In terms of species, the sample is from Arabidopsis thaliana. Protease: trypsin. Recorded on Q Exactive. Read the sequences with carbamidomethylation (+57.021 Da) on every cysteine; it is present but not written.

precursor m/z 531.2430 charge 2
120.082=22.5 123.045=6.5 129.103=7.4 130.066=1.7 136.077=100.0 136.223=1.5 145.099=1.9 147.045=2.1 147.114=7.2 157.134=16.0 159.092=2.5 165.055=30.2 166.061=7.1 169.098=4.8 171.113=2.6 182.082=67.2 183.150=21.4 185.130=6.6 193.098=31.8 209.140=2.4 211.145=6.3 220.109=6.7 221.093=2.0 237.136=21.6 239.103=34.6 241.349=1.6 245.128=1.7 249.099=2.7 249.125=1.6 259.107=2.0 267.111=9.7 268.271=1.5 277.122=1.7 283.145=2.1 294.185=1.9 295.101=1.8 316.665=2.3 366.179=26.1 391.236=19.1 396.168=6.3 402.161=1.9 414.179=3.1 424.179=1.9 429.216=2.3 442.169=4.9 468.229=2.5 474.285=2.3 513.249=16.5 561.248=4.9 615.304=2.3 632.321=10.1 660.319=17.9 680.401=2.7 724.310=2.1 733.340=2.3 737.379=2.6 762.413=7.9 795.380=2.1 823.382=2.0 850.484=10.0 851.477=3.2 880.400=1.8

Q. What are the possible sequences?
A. VHEFFYGY (0.99)

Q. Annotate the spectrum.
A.
| m/z | ion |
|---|---|
| 136.077 | immonium Y |
| 182.082 | y1 |
| 239.103 | y2 |
| 366.179 | b3 |
| 120.082 | immonium F |
| 237.136 | b2 |
| 660.319 | b5 |
| 513.249 | b4 |
| 632.321 | a5 |
| 267.111 | int HE |
| 396.168 | int HEF-H2O |
| 561.248 | int HEFF |
| 414.179 | int HEF |
| 249.099 | int HE-H2O |
| 209.140 | a2 |
| 221.093 | y2-H2O |
| 823.382 | b6 |
| 259.107 | int EF-H2O |
| 880.400 | b7 |
| 277.122 | int EF |
| 249.125 | int EF-CO |